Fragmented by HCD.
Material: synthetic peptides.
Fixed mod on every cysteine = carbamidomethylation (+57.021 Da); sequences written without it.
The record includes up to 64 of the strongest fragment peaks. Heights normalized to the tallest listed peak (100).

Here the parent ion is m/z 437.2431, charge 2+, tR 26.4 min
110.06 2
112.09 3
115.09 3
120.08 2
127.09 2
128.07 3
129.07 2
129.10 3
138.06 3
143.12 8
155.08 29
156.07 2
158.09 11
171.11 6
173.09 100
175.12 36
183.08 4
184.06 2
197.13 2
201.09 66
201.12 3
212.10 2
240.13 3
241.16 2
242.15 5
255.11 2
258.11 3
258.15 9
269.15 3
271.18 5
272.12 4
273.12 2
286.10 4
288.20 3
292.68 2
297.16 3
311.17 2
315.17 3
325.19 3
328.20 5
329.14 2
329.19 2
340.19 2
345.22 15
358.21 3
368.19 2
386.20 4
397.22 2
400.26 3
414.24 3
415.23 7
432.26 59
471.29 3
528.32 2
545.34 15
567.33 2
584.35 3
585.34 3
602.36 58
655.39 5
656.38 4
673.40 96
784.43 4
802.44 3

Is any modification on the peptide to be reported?
No reportable modification.

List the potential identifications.
AEAGLSGLR
Est. probability: 0.99

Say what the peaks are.
- 112.09: immonium R-NH3
- 129.07: internal AG
- 143.12: internal GL-CO
- 158.09: y_1-NH3
- 171.11: internal GL
- 173.09: a_2
- 175.12: y_1
- 183.08: b_2-H2O
- 201.09: b_2
- 201.12: internal LS
- 240.13: internal GLS-H2O
- 242.15: internal AGL
- 258.11: internal EAG
- 258.15: internal GLS
- 271.18: y_2-NH3
- 272.12: b_3
- 288.20: y_2
- 292.68: y_6-H2O^2
- 315.17: internal GLSG
- 328.20: y_3-NH3
- 329.14: b_4
- 345.22: y_3
- 414.24: y_4-H2O
- 415.23: y_4-NH3
- 432.26: y_4
- 528.32: y_5-NH3
- 545.34: y_5
- 584.35: y_6-H2O
- 585.34: y_6-NH3
- 602.36: y_6
- 655.39: y_7-H2O
- 656.38: y_7-NH3
- 673.40: y_7
- 784.43: y_8-H2O
- 802.44: y_8

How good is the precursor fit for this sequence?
+0.1 ppm, based on a calculated m/z of 437.2431.

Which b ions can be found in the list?
b2, b3 and b4.